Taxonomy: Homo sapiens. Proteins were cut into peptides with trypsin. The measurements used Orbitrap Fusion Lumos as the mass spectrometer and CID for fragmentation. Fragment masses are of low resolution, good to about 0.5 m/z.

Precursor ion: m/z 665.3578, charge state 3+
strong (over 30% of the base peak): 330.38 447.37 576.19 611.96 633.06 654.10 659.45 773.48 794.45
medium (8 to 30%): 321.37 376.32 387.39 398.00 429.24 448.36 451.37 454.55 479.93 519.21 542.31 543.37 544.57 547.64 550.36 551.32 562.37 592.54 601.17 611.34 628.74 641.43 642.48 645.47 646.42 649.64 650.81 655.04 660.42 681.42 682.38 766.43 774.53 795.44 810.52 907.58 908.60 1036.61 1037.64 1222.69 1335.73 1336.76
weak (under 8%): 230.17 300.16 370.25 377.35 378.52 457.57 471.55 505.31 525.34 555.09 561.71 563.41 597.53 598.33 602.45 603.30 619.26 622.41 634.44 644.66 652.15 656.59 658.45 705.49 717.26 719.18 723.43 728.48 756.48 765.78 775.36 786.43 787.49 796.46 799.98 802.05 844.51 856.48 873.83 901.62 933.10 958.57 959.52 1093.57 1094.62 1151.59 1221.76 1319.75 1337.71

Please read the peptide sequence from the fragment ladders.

The precursor ion at m/z 665.3578 carries charge 3+, so its neutral mass is 1993.052 Da.

y-ion ladder, read starting at the C-terminus, from H2O plus a proton (19.018):
y1 376.32: +357.30 = K(+229.16)
y2 447.37: +71.05 = A
y3 562.37: +115.00 = D
y4 659.45: +97.08 = P
y5 773.48: +114.03 = N
y6 844.51: +71.03 = A
y7 901.62: +57.11 = G
y8 958.57: +56.95 = G
Interval from the last y ion to the full peptide (MH+): 1035.49 = an unread stretch

b ions in order from the N-terminus, measured from a proton (1.007):
b(n) 550.36: +549.35 = an unread stretch
b(n) 681.42: +131.06 = M
b(n) 794.45: +113.03 = L/I
b(n) 907.58: +113.13 = L/I
b(n) 1036.61: +129.03 = E
b(n) 1093.57: +56.96 = G
b(n) 1221.76: +128.19 = a gap (could be Q, or A + G, in either order)
b(n) 1335.73: +113.97 = N

Result: [549.35 Da]MLLEGGANPDAK(+229.16), incomplete where a mass is shown. Read L as L or I.

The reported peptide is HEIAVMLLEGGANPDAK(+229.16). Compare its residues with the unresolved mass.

549.35: HEIAV, 549.291 by calculation
Calculated mass 1993.051 Da; observed 1993.052 Da.

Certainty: 99%
Fragment annotation: 330.38 [y4++], 376.32 [y1+], 377.35 [y1+ M+1], 387.39 [y5++], 398.00 [b7++], 447.37 [y2+], 451.37 [y7++ or b4+], 454.55 [b8++], 479.93 [y8++], 519.21 [b9++], 544.57 [y9++], 547.64 [b10++], 550.36 [b5+], 551.32 [b5+ M+1], 562.37 [y3+], 563.41 [y3+ M+1], 576.19 [b11++], 601.17 [y10++], 611.34 [b12++], 641.43 [y4-H2O+], 659.45 [y4+], 660.42 [y4+ M+1], 681.42 [b6+], 682.38 [b6+ M+1], 756.48 [y5-NH3+], 773.48 [y5+], 794.45 [b7+], 844.51 [y6+], 901.62 [y7+], 907.58 [b8+], 958.57 [y8+], 1036.61 [b9+], 1093.57 [b10+], 1221.76 [b12+], 1335.73 [b13+]